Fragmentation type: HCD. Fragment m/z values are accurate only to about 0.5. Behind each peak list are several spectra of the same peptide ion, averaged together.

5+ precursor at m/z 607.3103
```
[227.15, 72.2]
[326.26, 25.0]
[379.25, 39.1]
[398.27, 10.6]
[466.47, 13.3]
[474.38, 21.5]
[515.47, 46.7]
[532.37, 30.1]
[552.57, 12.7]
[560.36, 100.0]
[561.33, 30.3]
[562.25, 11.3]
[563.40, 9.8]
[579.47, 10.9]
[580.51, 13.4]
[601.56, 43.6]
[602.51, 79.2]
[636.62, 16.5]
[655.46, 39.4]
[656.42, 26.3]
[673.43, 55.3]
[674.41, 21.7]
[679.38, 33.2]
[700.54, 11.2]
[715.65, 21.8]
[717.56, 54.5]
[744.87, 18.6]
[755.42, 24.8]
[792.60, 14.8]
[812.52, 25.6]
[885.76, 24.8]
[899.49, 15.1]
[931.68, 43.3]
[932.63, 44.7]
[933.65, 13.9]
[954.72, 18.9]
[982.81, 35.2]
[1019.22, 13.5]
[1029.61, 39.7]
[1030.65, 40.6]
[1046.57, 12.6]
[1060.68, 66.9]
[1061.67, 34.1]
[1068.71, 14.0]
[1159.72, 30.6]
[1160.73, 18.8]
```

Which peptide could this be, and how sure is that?
  HSATYLPEVAGHEGWTHVETIDSLVRK, 99%

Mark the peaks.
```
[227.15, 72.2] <?>
[326.26, 25.0] <?>
[379.25, 39.1] <b4-H2O>
[398.27, 10.6] <?>
[466.47, 13.3] <y8 2+>
[474.38, 21.5] <?>
[515.47, 46.7] <y4>
[532.37, 30.1] <?>
[552.57, 12.7] <?>
[560.36, 100.0] <b5>
[561.33, 30.3] <b5 iso1>
[562.25, 11.3] <?>
[563.40, 9.8] <?>
[579.47, 10.9] <?>
[580.51, 13.4] <y10 2+>
[601.56, 43.6] <?>
[602.51, 79.2] <y5>
[636.62, 16.5] <y16 3+>
[655.46, 39.4] <b6-H2O or y17 3+>
[656.42, 26.3] <?>
[673.43, 55.3] <b6>
[674.41, 21.7] <b6 iso1>
[679.38, 33.2] <y18 3+>
[700.54, 11.2] <y6-NH3>
[715.65, 21.8] <?>
[717.56, 54.5] <y6>
[744.87, 18.6] <?>
[755.42, 24.8] <y20 3+>
[792.60, 14.8] <y13 2+>
[812.52, 25.6] <?>
[885.76, 24.8] <y15 2+>
[899.49, 15.1] <b8>
[931.68, 43.3] <y8>
[932.63, 44.7] <?>
[933.65, 13.9] <?>
[954.72, 18.9] <?>
[982.81, 35.2] <y17 2+>
[1019.22, 13.5] <?>
[1029.61, 39.7] <?>
[1030.65, 40.6] <?>
[1046.57, 12.6] <?>
[1060.68, 66.9] <y9>
[1061.67, 34.1] <y9 iso1>
[1068.71, 14.0] <?>
[1159.72, 30.6] <y10>
[1160.73, 18.8] <y10 iso1>
```

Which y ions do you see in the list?
y4, y5, y6, y8, y9, y10, y13, y15, y16, y17, y18 and y20.

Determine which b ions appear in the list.
b5, b6 and b8.